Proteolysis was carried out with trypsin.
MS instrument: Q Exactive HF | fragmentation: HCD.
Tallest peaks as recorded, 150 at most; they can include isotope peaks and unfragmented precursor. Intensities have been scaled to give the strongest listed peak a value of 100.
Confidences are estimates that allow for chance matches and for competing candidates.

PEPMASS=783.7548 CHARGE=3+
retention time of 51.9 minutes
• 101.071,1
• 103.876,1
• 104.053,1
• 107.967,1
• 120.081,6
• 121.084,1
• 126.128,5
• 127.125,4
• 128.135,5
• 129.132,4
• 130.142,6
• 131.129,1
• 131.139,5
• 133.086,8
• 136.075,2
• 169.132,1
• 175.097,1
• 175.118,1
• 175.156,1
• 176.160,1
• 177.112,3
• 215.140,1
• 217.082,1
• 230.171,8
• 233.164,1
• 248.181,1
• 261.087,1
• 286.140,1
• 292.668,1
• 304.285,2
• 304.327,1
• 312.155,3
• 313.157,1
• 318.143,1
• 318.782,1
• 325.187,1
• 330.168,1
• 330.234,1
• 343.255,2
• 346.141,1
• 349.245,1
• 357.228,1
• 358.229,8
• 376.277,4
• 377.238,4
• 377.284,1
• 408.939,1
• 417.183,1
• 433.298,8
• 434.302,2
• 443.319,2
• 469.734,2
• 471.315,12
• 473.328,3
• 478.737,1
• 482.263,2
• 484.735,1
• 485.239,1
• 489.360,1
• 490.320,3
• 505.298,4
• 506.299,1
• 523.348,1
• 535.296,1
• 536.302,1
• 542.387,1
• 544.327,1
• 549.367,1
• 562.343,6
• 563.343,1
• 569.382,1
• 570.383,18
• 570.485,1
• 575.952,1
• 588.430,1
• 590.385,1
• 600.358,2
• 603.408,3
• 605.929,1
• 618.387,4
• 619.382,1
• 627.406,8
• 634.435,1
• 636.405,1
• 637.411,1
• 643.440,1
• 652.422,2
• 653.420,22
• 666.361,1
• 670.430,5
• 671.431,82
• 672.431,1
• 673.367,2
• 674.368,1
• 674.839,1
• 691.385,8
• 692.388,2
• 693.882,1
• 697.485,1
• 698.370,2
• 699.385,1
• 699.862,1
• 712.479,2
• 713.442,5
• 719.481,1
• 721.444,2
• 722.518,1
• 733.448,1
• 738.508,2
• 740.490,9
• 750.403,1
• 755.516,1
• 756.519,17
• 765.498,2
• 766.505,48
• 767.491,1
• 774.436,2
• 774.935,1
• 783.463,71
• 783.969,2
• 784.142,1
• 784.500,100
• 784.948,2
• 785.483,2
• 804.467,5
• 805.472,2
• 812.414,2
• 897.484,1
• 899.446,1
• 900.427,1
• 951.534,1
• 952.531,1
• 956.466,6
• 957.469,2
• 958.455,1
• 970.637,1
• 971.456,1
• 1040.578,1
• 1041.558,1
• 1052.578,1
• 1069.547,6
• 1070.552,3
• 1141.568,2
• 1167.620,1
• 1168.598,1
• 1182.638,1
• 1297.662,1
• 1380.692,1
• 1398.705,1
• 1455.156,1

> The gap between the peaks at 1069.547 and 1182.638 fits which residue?
Observed difference: 113.091. Matching residue: leucine or isoleucine (L/I). Residue mass: 113.084.

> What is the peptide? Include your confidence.
[+229.1629]-ASFYNSGLLDTFIEEGK[+229.1629] (99%)

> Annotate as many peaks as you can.
y1 376.277
y2 433.298
y3 562.343
y4 691.385
y5 804.467
y6 951.534
y7 1052.578
y8 1167.620
b4 698.370
b5 812.414
b6 899.446
b7 956.466
b8 1069.547
b9 1182.638
b10 1297.662
b11 1398.705
y3-H2O 544.327
y4-H2O 673.367
b11-H2O 1380.692
a8 1041.558
Imm-F 120.081
Imm-Y 136.075
cleaved tag 230.171
reporter ion 126.128
reporter ion 127.125
reporter ion 128.135
reporter ion 129.132
reporter ion 130.142
reporter ion 131.139
Imm-F 13C 121.084
y1 13C 377.284
y2 13C 434.302
y3 13C 563.343
y4-H2O 13C 674.368
y4 13C 692.388
y5 13C 805.472
y6 13C 952.531
b7 13C 957.469
b8 13C 1070.552